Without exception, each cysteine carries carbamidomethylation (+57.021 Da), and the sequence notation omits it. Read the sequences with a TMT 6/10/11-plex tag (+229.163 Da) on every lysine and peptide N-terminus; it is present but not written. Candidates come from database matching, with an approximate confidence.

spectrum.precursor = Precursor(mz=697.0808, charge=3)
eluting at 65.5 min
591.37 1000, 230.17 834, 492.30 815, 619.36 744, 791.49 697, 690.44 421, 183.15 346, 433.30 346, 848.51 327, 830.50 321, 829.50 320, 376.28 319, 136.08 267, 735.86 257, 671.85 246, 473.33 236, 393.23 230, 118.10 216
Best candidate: YVVVTGITPTPLGEGK, 99%
Molecular formula: C91[13C]8H163N19[15N]2O27
Theoretical neutral mass: 2088.2236 Da
Precursor mass error: -1.5 ppm
Share of listed intensity explained: 84%
Observed mass: 2088.221 Da
Stretches of unproven order: I7-T10, P11-L12, G13-E14
Peak assignments:
591.37 1000 = b3, 230.17 834 = whole tag, 492.30 815 = b2, 619.36 744 = y4, 791.49 697 = b5, 690.44 421 = b4, 183.15 346 = unassigned, 433.30 346 = y2, 848.51 327 = b6, 830.50 321 = b6-H2O, 829.50 320 = y6, 376.28 319 = y1, 136.08 267 = imm(Y), 735.86 257 = unassigned, 671.85 246 = unassigned, 473.33 236 = unassigned, 393.23 230 = b1, 118.10 216 = unassigned

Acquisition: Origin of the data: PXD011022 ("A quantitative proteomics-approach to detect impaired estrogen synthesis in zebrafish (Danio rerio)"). The sample derives from Danio rerio. The sample: material: liver; time: 21 days exposure. Peptides were produced with trypsin as the protease. Acquisition instrument: Q Exactive.